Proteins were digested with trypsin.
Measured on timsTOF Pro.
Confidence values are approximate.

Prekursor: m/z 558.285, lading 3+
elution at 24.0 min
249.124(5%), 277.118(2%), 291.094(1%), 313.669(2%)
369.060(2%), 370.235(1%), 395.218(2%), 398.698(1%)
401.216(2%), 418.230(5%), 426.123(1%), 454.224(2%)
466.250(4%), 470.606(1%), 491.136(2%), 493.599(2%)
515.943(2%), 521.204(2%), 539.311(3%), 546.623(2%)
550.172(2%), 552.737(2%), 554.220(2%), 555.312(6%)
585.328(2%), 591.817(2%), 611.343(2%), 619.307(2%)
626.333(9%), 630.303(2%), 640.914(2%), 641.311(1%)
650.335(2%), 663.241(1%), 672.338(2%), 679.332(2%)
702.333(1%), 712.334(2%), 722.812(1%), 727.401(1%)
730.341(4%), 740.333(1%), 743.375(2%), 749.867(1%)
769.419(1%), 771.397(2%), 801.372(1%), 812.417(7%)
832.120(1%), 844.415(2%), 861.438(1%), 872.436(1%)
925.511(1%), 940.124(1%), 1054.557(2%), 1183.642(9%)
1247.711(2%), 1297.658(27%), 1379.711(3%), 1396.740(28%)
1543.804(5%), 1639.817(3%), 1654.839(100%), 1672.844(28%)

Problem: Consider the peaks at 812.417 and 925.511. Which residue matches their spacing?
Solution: A residue mass of 113.084, that of leucine or isoleucine (L/I), matches the observed gap of 113.094.

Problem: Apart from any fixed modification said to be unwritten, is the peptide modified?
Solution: No modifications to list.

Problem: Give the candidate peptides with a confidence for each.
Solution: EFVDKELWAHKDR
Probability correct: 0.99

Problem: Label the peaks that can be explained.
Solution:
249.12 a2
277.12 b2
313.67 y5^2+
401.22 y3-17
466.25 y11^3+
591.82 y9^2+
619.31 b5
626.33 y5
730.34 b6-18
749.87 b12^2+
812.42 y6
844.42 b7-17
861.44 b7
925.51 y7
1054.56 y8
1297.66 y10
1379.71 y11-17
1396.74 y11
1543.80 y12
1672.84 prec